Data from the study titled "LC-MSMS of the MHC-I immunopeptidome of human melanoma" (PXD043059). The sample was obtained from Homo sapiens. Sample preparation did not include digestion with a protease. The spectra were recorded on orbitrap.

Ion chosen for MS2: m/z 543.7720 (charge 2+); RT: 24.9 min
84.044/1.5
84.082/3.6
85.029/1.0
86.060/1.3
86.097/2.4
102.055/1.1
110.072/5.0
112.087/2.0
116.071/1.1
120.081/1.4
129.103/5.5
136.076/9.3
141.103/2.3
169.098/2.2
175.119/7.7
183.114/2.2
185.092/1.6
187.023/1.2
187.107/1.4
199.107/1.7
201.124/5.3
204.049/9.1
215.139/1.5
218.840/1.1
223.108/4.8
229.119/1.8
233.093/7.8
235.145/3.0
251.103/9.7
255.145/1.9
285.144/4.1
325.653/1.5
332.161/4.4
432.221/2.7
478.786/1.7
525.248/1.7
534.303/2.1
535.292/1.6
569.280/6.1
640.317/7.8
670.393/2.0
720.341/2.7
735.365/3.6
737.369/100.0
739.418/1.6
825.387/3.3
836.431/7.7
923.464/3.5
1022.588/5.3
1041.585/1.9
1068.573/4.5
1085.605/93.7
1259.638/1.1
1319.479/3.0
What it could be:
* YSVPAHQER, almost certain
Modified residues: none | Formula: C47H71N15O15 | Theoretical neutral mass: 1085.5254 Da | Error: +3.7 ppm | Explained intensity: 50% | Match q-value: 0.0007 | Source protein: Holocytochrome c-type synthase (HCCS, P53701) | Order not shown by the fragments: Q7-E8
Peak identities: [(84.044, "Imm-E-H2O"), (102.055, "Imm-E"), (110.072, "Imm-H"), (112.087, "Imm-R-NH3"), (136.076, "Imm-Y"), (141.103, "internal PA-CO"), (169.098, "internal PA"), (175.119, "y1+"), (187.107, "internal SV"), (223.108, "a2+"), (233.093, "b2-H2O+"), (251.103, "b2+"), (285.144, "y4++"), (332.161, "b3-H2O+"), (432.221, "y3+"), (569.280, "y4+"), (640.317, "y5+"), (720.341, "y6-NH3+"), (737.369, "y6+"), (923.464, "y8+")]